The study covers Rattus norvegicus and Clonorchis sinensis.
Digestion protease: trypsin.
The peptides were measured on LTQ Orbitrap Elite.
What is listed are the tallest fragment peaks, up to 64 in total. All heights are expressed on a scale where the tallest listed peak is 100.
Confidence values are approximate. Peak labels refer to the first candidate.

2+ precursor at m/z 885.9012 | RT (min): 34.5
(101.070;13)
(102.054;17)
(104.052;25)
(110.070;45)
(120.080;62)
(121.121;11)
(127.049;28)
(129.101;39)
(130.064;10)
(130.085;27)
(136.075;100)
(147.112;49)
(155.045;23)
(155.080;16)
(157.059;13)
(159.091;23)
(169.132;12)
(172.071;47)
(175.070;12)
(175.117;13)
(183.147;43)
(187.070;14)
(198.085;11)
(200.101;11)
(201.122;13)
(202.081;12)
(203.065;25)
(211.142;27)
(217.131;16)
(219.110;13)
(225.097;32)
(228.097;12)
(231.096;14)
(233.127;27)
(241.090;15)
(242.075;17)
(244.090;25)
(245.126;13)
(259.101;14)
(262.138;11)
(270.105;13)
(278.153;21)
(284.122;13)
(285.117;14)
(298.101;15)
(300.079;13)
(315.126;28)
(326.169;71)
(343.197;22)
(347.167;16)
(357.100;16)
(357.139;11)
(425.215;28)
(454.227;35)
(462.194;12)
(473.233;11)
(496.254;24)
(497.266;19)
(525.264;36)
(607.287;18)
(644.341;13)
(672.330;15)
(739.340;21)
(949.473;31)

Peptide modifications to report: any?
No reportable modification.

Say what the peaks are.
326.169 [internal PLD], 120.080 [imm(F)], 147.112 [y(1)], 172.071 [b(2)], 129.101 [y(1)-H2O], 525.264 [internal PLDQA], 454.227 [internal PLDQ], 949.473 [y(8)], 315.126 [internal DQA], 425.215 [y(3)], 130.085 [y(1)-NH3], 104.052 [imm(M)], 496.254 [y(4)], 155.045 [b(2)-NH3], 739.340 [y(6)], 278.153 [y(2)], 607.287 [y(5)-NH3], 242.075 [b(3)-NH3], 102.054 [imm(E)], 347.167 [internal QAF], 357.100 [b(4)-NH3], 241.090 [b(3)-H2O], 672.330 [internal PLDQAF], 259.101 [b(3)], 101.070 [imm(Q)], 462.194 [internal DQAF], 473.233 [internal FPLD]

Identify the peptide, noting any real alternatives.
GNSDATEFPLDQAFMK
Confidence: 0.99